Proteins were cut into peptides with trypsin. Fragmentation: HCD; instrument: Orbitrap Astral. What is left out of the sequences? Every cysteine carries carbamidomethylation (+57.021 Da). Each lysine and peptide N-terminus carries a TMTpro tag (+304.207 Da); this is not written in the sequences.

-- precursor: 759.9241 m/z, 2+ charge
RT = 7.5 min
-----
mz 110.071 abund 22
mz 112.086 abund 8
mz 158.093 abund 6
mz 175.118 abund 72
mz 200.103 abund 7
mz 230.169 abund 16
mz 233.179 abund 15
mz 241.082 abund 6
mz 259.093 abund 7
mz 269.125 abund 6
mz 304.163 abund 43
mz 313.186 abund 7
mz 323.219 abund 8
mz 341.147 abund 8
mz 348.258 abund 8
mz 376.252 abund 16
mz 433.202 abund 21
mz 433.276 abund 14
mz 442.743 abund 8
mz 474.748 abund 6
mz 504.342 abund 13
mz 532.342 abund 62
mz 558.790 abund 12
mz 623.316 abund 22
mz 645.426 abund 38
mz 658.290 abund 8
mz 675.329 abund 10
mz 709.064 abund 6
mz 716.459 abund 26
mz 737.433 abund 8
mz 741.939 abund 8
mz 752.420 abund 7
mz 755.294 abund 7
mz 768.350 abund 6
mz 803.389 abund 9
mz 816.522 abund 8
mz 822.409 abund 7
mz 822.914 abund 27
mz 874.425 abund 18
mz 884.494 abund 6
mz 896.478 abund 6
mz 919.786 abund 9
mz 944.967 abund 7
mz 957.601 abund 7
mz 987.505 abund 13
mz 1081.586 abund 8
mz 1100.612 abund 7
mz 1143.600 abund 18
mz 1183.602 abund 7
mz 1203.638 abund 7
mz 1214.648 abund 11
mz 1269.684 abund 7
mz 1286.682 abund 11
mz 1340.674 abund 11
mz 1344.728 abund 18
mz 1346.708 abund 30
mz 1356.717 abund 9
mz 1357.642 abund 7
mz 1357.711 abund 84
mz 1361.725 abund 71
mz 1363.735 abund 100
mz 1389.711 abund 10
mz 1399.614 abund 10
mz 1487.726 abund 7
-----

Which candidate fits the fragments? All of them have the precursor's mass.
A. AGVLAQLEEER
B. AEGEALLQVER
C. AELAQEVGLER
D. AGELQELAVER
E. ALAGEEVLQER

Option: A; peptide: AGVLAQLEEER.

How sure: confident
Fragment annotation:
ion	m/z
y1	175.118
y2	304.163
y3	433.202
y5	675.329
y6	803.389
y7	874.425
y8	987.505
y10	1143.600
b1	376.252
b2	433.276
b3	532.342
b4	645.426
b5	716.459
b7	957.601
b10	1344.728
y1-NH3	158.093
a1	348.258
a3	504.342
internal LAQ	313.186
R-NH3 immonium	112.086